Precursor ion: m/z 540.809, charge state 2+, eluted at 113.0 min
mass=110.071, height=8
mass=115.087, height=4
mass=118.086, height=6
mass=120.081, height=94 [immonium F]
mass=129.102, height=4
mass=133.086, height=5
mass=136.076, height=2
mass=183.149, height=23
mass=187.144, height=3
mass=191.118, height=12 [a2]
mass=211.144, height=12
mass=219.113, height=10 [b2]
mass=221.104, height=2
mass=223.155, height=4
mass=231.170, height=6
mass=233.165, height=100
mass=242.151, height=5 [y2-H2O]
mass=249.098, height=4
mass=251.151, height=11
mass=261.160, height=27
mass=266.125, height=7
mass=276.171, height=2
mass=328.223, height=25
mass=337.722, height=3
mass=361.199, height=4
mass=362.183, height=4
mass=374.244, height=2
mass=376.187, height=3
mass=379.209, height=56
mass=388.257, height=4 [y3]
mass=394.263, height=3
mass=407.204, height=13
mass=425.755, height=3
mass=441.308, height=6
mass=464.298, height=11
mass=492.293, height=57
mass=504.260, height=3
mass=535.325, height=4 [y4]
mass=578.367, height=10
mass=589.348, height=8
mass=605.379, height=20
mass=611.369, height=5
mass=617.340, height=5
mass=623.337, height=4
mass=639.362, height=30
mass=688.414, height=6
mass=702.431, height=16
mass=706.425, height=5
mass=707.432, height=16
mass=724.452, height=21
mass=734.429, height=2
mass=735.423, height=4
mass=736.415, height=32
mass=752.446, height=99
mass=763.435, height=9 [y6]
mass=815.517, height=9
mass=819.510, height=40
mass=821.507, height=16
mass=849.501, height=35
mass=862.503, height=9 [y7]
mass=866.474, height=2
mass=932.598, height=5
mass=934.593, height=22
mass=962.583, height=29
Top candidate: FAVDLFKQL
Est. probability: 0.90
Share of listed intensity explained: 15%
Bonds covered: 4 of 8
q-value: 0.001
Protein match: Serpin B5 (SERPINB5, P36952)
Protein positions: 11-19
Precursor neutral mass: 1079.603 Da
Residues the ladder does not order: F1-A2, D4-L5, K7-L9

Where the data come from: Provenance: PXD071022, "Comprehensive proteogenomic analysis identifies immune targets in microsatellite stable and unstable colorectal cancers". Taxonomy: Homo sapiens. Experimental condition: material: primary tumor tissue (colon); clinical group: colorectal adenocarcinoma; extract: HLA class I peptides (W6/32 immunoprecipitation). Sample preparation did not include digestion with a protease. Data were collected on Orbitrap Ascend.